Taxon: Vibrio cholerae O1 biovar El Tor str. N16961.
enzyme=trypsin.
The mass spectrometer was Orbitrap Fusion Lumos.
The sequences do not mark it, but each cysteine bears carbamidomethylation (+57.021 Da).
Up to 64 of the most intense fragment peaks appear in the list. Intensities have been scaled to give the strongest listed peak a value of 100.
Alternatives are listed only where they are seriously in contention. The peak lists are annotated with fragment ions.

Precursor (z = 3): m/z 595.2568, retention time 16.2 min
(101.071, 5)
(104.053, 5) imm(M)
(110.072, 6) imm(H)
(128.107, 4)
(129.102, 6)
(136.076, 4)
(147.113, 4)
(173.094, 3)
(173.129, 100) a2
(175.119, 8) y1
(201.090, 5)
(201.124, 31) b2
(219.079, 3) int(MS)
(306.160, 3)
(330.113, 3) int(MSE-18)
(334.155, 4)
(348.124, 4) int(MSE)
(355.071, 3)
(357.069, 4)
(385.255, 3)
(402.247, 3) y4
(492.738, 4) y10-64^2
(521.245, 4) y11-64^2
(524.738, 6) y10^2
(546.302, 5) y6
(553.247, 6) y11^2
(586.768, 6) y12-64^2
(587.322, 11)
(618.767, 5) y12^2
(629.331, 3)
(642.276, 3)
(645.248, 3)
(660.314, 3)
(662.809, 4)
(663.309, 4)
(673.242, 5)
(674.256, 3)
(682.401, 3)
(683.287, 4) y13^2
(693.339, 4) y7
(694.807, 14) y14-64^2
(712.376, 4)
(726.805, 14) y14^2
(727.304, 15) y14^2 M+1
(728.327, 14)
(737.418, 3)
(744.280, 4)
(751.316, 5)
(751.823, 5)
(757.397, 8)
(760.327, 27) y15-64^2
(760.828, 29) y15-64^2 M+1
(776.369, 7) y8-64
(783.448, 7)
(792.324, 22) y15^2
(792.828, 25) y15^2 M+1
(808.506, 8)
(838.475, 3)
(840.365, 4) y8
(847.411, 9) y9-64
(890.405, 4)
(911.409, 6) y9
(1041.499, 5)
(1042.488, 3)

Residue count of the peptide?
17 amino acid residues.

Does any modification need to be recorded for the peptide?
Yes. Present: oxidation on M10 and oxidation on M11.

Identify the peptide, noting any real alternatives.
TVMSEMGHAM(+15.99)M(+15.99)GSGVAR
Confidence: confident, 99%

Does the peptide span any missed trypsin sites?
It has none.

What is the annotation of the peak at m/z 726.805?
m/z 726.805 is labelled y14^2, which refers to the last 14 residues (SEMGHAMMGSGVAR), charge 2+.